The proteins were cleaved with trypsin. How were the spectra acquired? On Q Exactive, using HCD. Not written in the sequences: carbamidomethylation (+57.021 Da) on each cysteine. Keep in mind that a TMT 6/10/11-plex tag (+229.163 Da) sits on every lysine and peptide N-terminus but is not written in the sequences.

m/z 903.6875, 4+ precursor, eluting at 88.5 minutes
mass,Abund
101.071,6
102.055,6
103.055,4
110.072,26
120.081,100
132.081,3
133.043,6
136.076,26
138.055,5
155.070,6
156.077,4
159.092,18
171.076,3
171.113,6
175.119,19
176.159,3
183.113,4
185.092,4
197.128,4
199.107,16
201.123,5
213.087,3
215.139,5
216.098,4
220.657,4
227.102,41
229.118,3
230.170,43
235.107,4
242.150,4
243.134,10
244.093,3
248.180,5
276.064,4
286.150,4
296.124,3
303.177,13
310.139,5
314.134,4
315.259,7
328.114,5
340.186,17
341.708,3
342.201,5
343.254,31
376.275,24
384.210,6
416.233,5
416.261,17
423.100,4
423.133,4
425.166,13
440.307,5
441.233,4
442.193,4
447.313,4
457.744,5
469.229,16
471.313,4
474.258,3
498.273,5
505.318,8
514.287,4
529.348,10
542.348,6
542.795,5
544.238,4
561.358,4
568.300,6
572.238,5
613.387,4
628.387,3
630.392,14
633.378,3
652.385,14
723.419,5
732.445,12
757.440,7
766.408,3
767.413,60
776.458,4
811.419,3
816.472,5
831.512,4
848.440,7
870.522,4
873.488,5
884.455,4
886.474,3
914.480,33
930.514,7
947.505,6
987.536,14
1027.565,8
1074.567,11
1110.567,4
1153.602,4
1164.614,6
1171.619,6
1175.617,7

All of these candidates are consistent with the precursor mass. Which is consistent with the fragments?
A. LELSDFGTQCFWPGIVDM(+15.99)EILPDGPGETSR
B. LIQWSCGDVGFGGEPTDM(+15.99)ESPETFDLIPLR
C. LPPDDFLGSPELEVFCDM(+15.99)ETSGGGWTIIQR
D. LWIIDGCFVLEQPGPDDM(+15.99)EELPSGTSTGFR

C, which is LPPDDFLGSPELEVFCDM(+15.99)ETSGGGWTIIQR.

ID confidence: 0.99
Assigned peaks:
101.071  imm Q
102.055  imm E
120.081  imm F
133.043  imm C(cam)
159.092  imm W
171.113  internal LG
175.119  y1
185.092  internal SP
197.128  internal TI-H2O
199.107  internal PE-CO
201.123  internal EV-CO
213.087  internal PD
215.139  internal TI
227.102  internal PE
229.118  internal EV
230.170  cleaved tag
242.150  internal IQ
243.134  internal EL
276.064  internal CD
286.150  y2-NH3
296.124  internal SPE-H2O
303.177  y2
310.139  internal PPD
314.134  internal SPE
315.259  a1
328.114  internal PDD
340.186  internal PEL
342.201  internal LEV
343.254  b1
416.261  y3
423.100  internal CDM(+15.99)
423.133  internal FCD
425.166  internal PPDD
440.307  b2
469.229  internal PELE
529.348  y4
568.300  internal PELEV
572.238  internal PPDDF
630.392  y5
652.385  b4
767.413  b5
816.472  y6
873.488  y7
914.480  b6
930.514  y8
987.536  y9
1027.565  b7
1074.567  y10
1153.602  b9-H2O
1171.619  b9
1175.617  y11